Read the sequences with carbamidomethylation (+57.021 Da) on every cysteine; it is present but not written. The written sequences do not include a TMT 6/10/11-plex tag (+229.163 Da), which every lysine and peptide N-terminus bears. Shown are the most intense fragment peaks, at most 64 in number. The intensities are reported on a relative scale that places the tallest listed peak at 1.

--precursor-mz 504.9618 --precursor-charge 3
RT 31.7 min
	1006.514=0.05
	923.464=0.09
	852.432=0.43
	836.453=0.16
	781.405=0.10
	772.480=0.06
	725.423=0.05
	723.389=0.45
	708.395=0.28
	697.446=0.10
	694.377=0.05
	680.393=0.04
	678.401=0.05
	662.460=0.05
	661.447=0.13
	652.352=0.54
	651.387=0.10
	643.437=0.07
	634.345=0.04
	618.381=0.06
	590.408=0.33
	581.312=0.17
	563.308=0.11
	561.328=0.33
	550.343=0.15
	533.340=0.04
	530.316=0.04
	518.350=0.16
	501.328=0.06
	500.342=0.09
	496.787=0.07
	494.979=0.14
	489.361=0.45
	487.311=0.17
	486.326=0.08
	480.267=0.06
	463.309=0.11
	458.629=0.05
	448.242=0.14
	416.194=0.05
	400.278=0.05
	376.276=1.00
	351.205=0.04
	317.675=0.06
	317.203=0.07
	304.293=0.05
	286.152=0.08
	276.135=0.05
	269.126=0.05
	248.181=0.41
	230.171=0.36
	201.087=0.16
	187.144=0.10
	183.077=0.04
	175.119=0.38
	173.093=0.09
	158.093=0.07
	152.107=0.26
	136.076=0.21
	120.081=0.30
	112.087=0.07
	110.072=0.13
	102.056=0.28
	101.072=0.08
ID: SYTAAEATLK
Est. probability: 0.99
Calculated mass: 1511.8601 Da; Precursor mass error: +2.3 ppm; Cleavages seen: 9 of 9; Protein match: Ubiquitin-like modifier activating enzyme 6 (Uba6, A0ABK0LTY5); Residues: 786-795; Neutral mass: 1511.864 Da
Peak labels: 376.276 [y1], 489.361 [y2], 590.408 [y3], 661.447 [y4], 317.203 [b1], 480.267 [b2], 581.312 [b3], 652.352 [b4], 723.389 [b5], 852.432 [b6], 923.464 [b7], 643.437 [y4-H2O], 772.480 [y5-H2O], 563.308 [b3-H2O], 634.345 [b4-H2O], 1006.514 [b8-H2O], 173.093 [int(TA)], 183.077 [int(AE-H2O)], 201.087 [int(AE)], 102.056 [immonium E], 136.076 [immonium Y], 230.171 [cleaved tag]

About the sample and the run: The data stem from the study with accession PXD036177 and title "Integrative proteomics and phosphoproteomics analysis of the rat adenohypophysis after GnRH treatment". Sample species: Rattus norvegicus. Conditions of this sample: material: adenohypophysis; multiplexed conditions: negative control and GnRH (gonadorelin) treated. The peptides come from proteins digested with trypsin. These are HCD spectra acquired on Q Exactive HF.